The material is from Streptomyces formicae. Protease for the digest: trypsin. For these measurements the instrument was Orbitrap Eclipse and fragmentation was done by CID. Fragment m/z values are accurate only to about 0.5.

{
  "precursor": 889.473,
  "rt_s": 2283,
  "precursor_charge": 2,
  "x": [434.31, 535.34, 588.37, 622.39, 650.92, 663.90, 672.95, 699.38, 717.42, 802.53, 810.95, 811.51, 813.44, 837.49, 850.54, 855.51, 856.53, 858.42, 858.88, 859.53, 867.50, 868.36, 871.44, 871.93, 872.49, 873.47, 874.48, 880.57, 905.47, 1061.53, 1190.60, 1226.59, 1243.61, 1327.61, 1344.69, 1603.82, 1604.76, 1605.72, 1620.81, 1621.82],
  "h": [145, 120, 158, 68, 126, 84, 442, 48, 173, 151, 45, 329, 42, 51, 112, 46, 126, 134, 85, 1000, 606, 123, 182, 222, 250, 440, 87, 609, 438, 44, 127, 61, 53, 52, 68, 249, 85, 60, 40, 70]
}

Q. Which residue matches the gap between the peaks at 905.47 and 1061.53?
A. The two peaks differ by 156.06; this matches arginine (R), residue mass 156.10.

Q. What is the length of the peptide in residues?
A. Number of residues: 13.

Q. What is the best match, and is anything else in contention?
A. [TMTpro]-ETPSADRETALQR [confident, 99%]

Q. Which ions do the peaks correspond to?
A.
- 880.57: p-H2O 2+
- 672.95: y12 2+
- 873.47: y7
- 905.47: b6
- 1603.82: b12
- 717.42: y6
- 588.37: y5
- 802.53: b12 2+
- 434.31: b1
- 1190.60: b8
- 856.53: y7-NH3
- 535.34: b2
- 874.48: y7 13C
- 1604.76: b12 13C
- 663.90: y12-H2O 2+
- 622.39: y11 2+
- 1226.59: y11-NH3
- 1243.61: y11
- 1327.61: y12-NH3
- 699.38: y6-H2O
- 855.51: y7-H2O
- 1061.53: b7

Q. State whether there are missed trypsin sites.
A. 1, located after R7.